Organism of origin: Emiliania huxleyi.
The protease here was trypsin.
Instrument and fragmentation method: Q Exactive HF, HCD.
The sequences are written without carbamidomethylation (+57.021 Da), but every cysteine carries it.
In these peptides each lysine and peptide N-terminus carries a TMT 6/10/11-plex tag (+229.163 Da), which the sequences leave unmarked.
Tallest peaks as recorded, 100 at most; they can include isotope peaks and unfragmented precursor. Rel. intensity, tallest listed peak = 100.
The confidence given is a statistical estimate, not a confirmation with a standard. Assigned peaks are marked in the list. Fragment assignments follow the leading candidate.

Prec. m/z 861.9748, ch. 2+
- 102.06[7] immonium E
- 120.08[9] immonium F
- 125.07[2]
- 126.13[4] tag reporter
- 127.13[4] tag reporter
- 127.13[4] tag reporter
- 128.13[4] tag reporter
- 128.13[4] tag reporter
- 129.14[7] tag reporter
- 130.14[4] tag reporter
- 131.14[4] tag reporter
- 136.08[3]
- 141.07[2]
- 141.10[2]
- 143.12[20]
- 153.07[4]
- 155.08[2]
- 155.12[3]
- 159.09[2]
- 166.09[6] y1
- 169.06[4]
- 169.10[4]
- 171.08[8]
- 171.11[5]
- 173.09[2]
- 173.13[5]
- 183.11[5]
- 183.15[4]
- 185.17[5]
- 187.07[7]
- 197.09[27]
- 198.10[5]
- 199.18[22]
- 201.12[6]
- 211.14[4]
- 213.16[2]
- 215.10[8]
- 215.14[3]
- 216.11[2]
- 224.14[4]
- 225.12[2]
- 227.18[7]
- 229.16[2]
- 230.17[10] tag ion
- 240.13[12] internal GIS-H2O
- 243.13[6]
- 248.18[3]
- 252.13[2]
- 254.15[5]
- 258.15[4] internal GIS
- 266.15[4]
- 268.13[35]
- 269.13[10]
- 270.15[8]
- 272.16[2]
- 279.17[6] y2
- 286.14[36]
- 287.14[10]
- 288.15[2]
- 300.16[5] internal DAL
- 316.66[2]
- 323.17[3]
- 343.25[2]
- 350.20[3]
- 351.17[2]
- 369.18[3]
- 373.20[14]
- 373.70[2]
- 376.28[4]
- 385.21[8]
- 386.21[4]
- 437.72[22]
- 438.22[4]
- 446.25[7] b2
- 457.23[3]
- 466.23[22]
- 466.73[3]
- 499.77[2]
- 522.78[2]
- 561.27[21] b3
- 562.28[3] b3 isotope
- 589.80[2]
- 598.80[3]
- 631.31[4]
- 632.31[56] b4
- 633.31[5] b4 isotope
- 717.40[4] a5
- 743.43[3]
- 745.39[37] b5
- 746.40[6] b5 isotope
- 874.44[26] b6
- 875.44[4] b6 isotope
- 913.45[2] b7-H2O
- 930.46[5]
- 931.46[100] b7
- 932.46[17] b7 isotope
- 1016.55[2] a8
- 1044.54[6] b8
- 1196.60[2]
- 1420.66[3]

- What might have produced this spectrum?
  TDDALEGISTVLLF
Match probability: 0.99

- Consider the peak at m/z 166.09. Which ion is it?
  The peak at m/z 166.09 is the ion y1, which here means the last residue (F), charge 1+.

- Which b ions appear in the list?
  b2, b3, b4, b5, b6, b7 and b8.

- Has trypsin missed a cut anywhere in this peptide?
  None were missed.